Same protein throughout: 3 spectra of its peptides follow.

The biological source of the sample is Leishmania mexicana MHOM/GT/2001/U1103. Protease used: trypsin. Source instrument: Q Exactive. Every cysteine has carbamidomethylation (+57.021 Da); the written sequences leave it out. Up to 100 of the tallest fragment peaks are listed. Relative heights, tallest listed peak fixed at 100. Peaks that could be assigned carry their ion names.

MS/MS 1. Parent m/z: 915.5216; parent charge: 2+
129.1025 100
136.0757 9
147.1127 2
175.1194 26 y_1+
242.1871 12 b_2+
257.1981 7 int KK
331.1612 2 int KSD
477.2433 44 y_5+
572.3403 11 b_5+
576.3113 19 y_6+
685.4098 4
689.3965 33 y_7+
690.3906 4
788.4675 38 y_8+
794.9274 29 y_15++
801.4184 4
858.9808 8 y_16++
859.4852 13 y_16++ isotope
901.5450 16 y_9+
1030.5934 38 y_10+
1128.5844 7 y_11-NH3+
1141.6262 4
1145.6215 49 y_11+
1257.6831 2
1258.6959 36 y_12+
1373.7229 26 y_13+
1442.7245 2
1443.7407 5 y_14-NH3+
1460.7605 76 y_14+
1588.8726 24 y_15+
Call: LKKSDIDEIVLVGGSTR (prob. 99%)

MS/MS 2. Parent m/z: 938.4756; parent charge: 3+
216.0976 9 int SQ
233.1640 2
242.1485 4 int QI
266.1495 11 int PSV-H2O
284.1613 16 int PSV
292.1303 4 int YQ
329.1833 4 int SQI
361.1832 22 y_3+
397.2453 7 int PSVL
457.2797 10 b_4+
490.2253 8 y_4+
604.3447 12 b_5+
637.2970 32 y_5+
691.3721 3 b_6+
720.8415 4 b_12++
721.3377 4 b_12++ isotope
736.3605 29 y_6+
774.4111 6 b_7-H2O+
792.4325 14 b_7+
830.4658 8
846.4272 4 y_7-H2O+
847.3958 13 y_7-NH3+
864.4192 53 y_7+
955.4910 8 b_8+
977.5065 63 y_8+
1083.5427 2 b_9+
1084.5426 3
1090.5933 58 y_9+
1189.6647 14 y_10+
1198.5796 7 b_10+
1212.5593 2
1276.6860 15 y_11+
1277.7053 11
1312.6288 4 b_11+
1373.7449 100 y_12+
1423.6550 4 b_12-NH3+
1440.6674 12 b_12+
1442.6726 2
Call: KSQIFSTYQDNQPSVLIQVFEGER (prob. 99%)

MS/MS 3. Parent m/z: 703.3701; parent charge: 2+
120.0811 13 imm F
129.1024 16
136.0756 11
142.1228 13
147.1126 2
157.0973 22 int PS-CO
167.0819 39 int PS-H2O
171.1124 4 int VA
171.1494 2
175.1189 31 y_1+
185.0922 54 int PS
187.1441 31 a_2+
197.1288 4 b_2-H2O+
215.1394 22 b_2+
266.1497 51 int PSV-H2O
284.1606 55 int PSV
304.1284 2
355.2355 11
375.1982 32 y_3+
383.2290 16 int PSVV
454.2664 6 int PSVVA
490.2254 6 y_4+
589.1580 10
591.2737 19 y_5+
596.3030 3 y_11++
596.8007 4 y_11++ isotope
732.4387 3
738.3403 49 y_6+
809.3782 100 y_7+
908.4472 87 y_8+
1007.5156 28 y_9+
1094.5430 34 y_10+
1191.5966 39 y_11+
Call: ITPSVVAFTDAER (prob. 99%)

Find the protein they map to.
Glucose-regulated protein 78 (LMXM_28_1200, E9AZT9).

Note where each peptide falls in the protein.
ITPSVVAFTDAER (68-80), LKKSDIDEIVLVGGSTR (356-372), KSQIFSTYQDNQPSVLIQVFEGER (453-476).

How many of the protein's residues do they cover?
8% of the sequence (54 out of 658 residues).